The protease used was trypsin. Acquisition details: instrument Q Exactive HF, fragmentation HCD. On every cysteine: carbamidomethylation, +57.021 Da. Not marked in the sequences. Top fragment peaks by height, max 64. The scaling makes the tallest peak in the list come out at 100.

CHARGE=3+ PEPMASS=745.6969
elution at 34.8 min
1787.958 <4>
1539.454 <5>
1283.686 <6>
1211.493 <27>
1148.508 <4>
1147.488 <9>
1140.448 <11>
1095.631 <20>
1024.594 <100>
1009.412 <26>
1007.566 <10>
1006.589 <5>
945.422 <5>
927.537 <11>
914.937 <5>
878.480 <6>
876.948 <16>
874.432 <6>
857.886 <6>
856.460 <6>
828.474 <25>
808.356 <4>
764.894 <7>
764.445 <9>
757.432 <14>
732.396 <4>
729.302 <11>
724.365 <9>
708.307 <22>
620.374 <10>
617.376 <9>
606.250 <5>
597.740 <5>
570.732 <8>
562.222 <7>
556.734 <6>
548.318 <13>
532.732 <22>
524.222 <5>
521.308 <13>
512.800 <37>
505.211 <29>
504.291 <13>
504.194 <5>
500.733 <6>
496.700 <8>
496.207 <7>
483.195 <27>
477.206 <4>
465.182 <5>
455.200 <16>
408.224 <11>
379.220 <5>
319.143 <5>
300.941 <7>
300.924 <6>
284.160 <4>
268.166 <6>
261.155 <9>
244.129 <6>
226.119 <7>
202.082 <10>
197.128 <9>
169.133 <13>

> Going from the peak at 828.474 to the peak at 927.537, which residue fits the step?
Delta = 99.063; match: valine (V) (residue mass 99.068).

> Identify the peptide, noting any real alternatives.
SNSGHPGAPM(ox)GMAPVAHVLFNK
Confidence: 99%

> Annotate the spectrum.
y_2 = 261.155, y_3 = 408.224, y_4 = 521.308, y_5 = 620.374, y_6 = 757.432, y_6^2 = 379.220, y_7 = 828.474, y_8 = 927.537, y_9 = 1024.594, y_9^2 = 512.800, y_10 = 1095.631, y_10^2 = 548.318, y_12 = 1283.686, y_17^2 = 876.948, b_2 = 202.082, b_5 = 483.195, b_8 = 708.307, b_11 = 1009.412, b_11^2 = 505.211, b_12 = 1140.448, b_12^2 = 570.732, b_13 = 1211.493, b_13^2 = 606.250, b_17^2 = 808.356, b_18^2 = 857.886, y_2-NH3 = 244.129, y_9-NH3 = 1007.566, b_5-H2O = 465.182, b_11-CH4SO = 945.422, b_11-H2O^2 = 496.207, b_11-NH3^2 = 496.700, b_12-NH3^2 = 562.222, b_13-CH4SO = 1147.488, b_13-NH3^2 = 597.740, a_5 = 455.200, prec-CH4SO^3 = 724.365, PV-CO internal = 169.133, PV internal = 197.128, PGA internal = 226.119, APV internal = 268.166, PM(ox)GMA internal = 504.194, PVAHV internal = 504.291, PVAHVL internal = 617.376

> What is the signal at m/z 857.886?
mz=857.886; ion=b_18^2; description=the first 18 residues (SNSGHPGAPMGMAPVAHV), charge 2+

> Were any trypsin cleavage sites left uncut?
Missed cleavages: none.

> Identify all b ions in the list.
b2, b5, b8, b11, b12, b13, b17 and b18.